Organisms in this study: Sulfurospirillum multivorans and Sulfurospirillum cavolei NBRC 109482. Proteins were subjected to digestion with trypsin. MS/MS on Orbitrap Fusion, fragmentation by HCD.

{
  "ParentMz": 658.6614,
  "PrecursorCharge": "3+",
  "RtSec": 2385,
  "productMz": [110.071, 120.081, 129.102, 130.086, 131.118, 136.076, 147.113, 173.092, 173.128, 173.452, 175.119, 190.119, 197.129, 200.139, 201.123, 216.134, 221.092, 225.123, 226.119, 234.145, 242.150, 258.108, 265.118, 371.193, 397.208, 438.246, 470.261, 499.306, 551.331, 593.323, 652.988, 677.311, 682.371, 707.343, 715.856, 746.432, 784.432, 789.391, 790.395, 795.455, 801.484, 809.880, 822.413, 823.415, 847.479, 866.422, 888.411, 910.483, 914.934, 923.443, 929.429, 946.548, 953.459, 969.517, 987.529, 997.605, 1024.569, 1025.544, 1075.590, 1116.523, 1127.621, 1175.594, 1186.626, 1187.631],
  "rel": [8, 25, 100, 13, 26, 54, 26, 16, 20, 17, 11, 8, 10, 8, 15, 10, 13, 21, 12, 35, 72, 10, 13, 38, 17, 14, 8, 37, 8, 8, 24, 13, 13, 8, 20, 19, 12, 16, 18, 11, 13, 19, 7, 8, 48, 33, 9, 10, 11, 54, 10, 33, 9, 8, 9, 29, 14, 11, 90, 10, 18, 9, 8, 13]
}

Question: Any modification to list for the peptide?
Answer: The answer is no.

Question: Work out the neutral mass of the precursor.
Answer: In daltons, 1972.962, from (m/z − 1.00728) × 3.

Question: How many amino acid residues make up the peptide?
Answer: Length: 16 residues.

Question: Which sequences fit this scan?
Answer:
1. KNINTRPFDTENFYSK - 0.99

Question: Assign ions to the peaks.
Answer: y(1) = 147.113, y(2) = 234.145, y(3) = 397.208, y(7) = 888.411, y(13)^2 = 809.880, y(14)^2 = 866.422, y(15)^2 = 923.443, b(12)^2 = 715.856, b(13)^2 = 789.391, y(1)-18 = 129.102, y(1)-17 = 130.086, y(2)-18 = 216.134, y(15)-17^2 = 914.934, b(2)-17 = 226.119, b(12)-17^2 = 707.343, precursor-17^3 = 652.988, imm. F = 120.081, imm. Y = 136.076

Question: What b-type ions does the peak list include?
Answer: b12 and b13.

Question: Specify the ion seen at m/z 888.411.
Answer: At m/z 888.411: y(7), corresponding to the last 7 residues (TENFYSK), charge 1+.

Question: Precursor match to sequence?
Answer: Taking 658.6620 as the calculated m/z, the error equals -1.0 ppm.

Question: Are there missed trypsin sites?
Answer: 1, after K1.